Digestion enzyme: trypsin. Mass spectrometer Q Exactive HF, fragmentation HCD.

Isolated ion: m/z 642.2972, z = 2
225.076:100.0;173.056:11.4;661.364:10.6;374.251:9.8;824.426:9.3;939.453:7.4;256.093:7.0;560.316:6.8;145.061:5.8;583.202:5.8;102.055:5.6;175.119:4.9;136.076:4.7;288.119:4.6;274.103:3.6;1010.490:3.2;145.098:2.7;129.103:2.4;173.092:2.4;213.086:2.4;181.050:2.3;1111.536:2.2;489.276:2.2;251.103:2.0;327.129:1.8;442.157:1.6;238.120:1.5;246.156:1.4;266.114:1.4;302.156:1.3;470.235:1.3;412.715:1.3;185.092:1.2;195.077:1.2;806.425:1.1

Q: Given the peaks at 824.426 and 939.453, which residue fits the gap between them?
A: For a gap of 115.027, the match is aspartate (D), with residue mass 115.027.

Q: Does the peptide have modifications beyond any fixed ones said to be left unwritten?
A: Yes, the peptide is modified: carbamylation on the N-terminus.

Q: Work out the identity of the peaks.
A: 102.055 (imm(E)); 136.076 (imm(Y)); 145.061 (a1); 145.098 (int TA-CO); 173.056 (b1); 173.092 (int TA); 175.119 (y1); 246.156 (y2); 256.093 (b2-H2O); 274.103 (b2); 288.119 (int TAD); 327.129 (b3-H2O); 374.251 (y3); 412.715 (y7 2+); 442.157 (b4-H2O); 470.235 (y8 2+); 489.276 (y4); 560.316 (y5); 661.364 (y6); 824.426 (y7); 939.453 (y8); 1010.490 (y9); 1111.536 (y10)

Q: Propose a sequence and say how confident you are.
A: (+43.01)-ETADYTADKAR
Match confidence: good, 85%